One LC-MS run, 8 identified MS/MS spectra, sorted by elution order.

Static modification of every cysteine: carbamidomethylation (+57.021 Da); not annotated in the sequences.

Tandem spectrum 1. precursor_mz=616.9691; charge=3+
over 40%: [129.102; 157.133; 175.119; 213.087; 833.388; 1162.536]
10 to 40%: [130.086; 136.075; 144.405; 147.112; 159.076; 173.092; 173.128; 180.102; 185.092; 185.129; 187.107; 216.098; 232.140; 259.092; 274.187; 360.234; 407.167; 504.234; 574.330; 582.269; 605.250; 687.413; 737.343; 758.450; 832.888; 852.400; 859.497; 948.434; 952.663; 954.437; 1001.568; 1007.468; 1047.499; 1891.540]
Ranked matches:
1) AISSQTVDVNTKDEEGR	0.90
Formula: C74H125N23O32
Matched intensity: 35%
Assigned peaks:
| m/z | ion |
|---|---|
| 157.133 | a2 |
| 175.119 | y1 |
| 185.129 | b2 |
| 232.140 | y2 |
| 605.250 | y5 |
| 737.343 | y13-NH3 2+ |
| 832.888 | y15 2+ |
| 833.388 | y15 2+ 13C |
| 948.434 | y8 |
| 1047.499 | y9 |
| 1162.536 | y10 |

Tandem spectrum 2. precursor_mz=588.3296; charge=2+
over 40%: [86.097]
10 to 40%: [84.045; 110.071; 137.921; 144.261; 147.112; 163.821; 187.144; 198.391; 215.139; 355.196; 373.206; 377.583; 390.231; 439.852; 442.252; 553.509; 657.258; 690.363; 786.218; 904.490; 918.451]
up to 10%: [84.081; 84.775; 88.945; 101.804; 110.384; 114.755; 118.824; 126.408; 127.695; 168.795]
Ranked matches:
1) GTITITAEEIK	0.90
Formula: C51H90N12O19
Matched intensity: 42%
Assigned peaks:
| m/z | ion |
|---|---|
| 84.045 | immonium E-H2O |
| 84.081 | immonium K-NH3 |
| 86.097 | immonium L/I |
| 147.112 | y1 |
| 355.196 | b4-H2O |
| 373.206 | b4 |
| 690.363 | y6 |
| 904.490 | y8 |

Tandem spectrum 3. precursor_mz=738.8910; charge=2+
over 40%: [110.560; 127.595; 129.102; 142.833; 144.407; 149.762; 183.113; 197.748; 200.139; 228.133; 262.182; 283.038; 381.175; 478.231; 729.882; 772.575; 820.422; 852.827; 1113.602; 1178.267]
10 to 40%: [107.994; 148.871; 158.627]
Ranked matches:
1) QVSTLQTQLAEMK	0.90
Formula: C62H109N17O22S
Matched intensity: 34%
Assigned peaks:
| m/z | ion |
|---|---|
| 129.102 | y1-H2O |
| 200.139 | a2 |
| 228.133 | b2 |
| 478.231 | y4 |
| 729.882 | prec-H2O 2+ |
| 820.422 | y7 |

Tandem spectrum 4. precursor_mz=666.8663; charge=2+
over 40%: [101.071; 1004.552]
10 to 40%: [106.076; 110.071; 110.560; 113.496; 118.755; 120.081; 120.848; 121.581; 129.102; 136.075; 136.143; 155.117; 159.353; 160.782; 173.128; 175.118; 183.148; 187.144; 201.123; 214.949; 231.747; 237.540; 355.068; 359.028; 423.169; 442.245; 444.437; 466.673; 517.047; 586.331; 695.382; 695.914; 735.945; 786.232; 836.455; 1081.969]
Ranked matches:
1) LSQPATLNSFVR	0.90
Formula: C59H97N17O18
Matched intensity: 32%
Assigned peaks:
| m/z | ion |
|---|---|
| 101.071 | immonium Q |
| 120.081 | immonium F |
| 173.128 | a2 |
| 175.118 | y1 |
| 201.123 | b2 |
| 836.455 | y7 |
| 1004.552 | y9 |

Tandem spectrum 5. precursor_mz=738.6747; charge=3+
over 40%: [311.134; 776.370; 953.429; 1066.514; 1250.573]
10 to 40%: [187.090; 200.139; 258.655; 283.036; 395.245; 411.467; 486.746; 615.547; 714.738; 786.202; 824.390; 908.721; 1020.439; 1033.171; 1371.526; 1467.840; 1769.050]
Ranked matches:
1) (-17.03)-QAQLERDELQDEMNNQAAK	0.90
Formula: C89H144N28O36S
Matched intensity: 48%
Assigned peaks:
| m/z | ion |
|---|---|
| 200.139 | y2-H2O |
| 311.134 | b3 |
| 776.370 | y7 |
| 824.390 | b7 |
| 953.429 | b8 |
| 1020.439 | y9 |
| 1066.514 | b9 |

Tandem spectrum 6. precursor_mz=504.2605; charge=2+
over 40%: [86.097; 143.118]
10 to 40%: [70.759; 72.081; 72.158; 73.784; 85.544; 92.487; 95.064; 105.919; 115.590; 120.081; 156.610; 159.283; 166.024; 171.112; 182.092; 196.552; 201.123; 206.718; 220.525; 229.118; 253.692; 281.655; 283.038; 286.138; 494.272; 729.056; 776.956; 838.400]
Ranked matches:
1) GLDIDFATR	0.90
Formula: C44H70N12O15
Matched intensity: 47%
Assigned peaks:
| m/z | ion |
|---|---|
| 86.097 | immonium L/I |
| 120.081 | immonium F |
| 143.118 | a2 |
| 171.112 | b2 |
| 201.123 | int. LD-CO |
| 229.118 | int. LD |
| 286.138 | b3 |
| 494.272 | y4 |

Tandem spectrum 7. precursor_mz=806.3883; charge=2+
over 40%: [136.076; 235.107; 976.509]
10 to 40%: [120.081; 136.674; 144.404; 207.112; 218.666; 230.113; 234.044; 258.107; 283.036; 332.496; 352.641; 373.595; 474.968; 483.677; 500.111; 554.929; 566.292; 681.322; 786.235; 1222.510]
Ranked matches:
1) QESYQPVVDYIDR	0.90
Formula: C71H106N18O25
Matched intensity: 38%
Assigned peaks:
| m/z | ion |
|---|---|
| 136.076 | immonium Y |
| 230.113 | a2 |
| 258.107 | b2 |
| 566.292 | y4 |
| 681.322 | y5 |
| 976.509 | y8 |

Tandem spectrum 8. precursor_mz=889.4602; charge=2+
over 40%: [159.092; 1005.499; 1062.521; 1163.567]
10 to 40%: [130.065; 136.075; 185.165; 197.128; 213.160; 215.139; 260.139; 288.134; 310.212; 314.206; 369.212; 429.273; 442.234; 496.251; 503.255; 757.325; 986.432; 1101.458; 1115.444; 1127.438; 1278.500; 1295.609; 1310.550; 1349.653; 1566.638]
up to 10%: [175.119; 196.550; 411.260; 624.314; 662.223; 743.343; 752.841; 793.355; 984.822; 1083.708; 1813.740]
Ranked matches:
1) ITITWTGPPSEVTGYR	0.90
Formula: C81H124N20O25
Matched intensity: 61%
Assigned peaks:
| m/z | ion |
|---|---|
| 136.075 | immonium Y |
| 159.092 | immonium W |
| 175.119 | y1 |
| 197.128 | b2-H2O |
| 215.139 | b2 |
| 260.139 | int. TW-CO |
| 288.134 | int. TW |
| 310.212 | b3-H2O |
| 411.260 | b4-H2O |
| 429.273 | b4 |
| 496.251 | y4 |
| 503.255 | y9 2+ |
| 1005.499 | y9 |
| 1062.521 | y10 |
| 1163.567 | y11 |
| 1349.653 | y12 |

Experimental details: The specimen is from Sparus aurata. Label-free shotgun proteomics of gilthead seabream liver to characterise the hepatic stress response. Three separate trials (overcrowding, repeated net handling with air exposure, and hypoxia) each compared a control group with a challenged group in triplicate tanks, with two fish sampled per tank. Recorded for this sample: material: liver; trial: overcrowding; time: 54 days. Proteins were cut into peptides with trypsin. Analysis was carried out on Q Exactive.